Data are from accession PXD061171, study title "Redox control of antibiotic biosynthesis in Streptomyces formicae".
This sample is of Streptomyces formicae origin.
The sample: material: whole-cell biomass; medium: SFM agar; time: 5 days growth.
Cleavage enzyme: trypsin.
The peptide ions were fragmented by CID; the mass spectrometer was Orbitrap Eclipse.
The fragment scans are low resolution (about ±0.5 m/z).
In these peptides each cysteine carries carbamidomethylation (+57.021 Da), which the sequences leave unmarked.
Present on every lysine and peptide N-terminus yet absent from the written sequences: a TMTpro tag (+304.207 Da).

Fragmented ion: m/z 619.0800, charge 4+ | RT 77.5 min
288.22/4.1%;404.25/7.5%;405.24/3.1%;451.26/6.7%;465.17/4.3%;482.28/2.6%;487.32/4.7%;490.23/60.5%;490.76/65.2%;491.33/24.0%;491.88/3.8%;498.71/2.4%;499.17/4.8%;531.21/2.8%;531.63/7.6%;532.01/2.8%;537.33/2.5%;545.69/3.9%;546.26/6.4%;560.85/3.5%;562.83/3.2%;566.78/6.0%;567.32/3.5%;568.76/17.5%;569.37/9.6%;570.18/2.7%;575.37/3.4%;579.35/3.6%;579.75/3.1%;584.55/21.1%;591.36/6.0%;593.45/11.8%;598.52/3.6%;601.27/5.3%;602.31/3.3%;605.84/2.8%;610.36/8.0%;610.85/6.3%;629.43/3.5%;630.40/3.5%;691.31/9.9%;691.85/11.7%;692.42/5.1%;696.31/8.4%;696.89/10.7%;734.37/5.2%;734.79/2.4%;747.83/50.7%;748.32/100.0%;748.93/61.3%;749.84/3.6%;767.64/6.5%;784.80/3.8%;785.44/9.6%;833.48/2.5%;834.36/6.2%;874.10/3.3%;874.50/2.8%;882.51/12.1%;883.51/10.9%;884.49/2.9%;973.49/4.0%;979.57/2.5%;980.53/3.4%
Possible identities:
* VFDREEGDELPPGVNQLVR: 0.99
Modifications: only the fixed ones
Elemental formula: C102[13C]7H174N28[15N]2O35
Error: -1.0 ppm
Bond coverage: 7 of 18
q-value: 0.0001
Protein match: DNA-directed RNA polymerase subunit beta (rpoB, A0A291QE99)
Protein's organism: Streptomyces formicae
Precursor neutral mass: 2472.291 Da
Order not shown by the fragments: F2-G7, D8-E9, G13-V14, N15-R19
What each peak is: {"b1+": 404.25, "y9++": 490.76, "b7++": 569.37, "y5+": 629.43, "b9++": 691.31, "b10++": 748.32, "y7+": 785.44, "y8+": 882.51, "y9+": 979.57}